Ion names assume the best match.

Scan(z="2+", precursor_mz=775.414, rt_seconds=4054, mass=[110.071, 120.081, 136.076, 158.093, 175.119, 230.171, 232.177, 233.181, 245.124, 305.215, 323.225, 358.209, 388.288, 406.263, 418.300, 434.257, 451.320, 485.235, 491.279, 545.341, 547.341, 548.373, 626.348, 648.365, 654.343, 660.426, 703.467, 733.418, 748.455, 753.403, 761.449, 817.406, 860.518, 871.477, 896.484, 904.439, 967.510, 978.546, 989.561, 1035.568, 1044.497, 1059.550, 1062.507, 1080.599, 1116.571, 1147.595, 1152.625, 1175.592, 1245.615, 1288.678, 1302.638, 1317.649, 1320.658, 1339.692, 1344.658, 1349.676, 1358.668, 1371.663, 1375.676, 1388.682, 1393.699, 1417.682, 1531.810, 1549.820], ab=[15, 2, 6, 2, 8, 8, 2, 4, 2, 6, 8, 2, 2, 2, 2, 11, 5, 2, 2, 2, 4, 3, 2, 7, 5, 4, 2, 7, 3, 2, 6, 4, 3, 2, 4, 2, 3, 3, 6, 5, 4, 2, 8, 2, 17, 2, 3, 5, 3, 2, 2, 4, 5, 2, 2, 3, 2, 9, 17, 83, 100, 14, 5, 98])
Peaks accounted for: 175.119 is y1 +R, 545.341 is y5, 733.418 is y7 +ST, 896.484 is y8 +Y, 1059.550 is y9 +Y, 1116.571 is y10 +G, 434.257 is b1 +(tmtpro)-E, 491.279 is b2 +G, 654.343 is b3 +Y, 817.406 is b4 +Y, 904.439 is b5 +S, 1062.507 is b7 +TG, 1175.592 is b8 +L, 1288.678 is b9 +L, 158.093 is y1-NH3, 245.124 is y2-NH3, 358.209 is y3-NH3, 1044.497 is b7-H2O, 406.263 is a1, 626.348 is a3, 1147.595 is a8, 1549.820 is precursor, 136.076 is immonium Y, 305.215 is whole tag
Leading candidate: (tmtpro)-EGYYSTGLLSR, probability 99%
Mods: a TMTpro tag on the N-terminus
Monoisotopic mass: 1548.8109 Da
Backbone bonds with an ion: 10 of 10
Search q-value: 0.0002
Stretches of unproven order: none

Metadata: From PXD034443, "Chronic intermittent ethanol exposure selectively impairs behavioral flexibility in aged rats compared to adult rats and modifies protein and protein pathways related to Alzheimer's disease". Source organism: Rattus norvegicus. Conditions of this sample: material: hippocampus; time: young adult (8 weeks old at start); tmt mix: ethanol gavage and water gavage rats; fraction: 1. enzyme=trypsin. Source instrument: Q Exactive HF.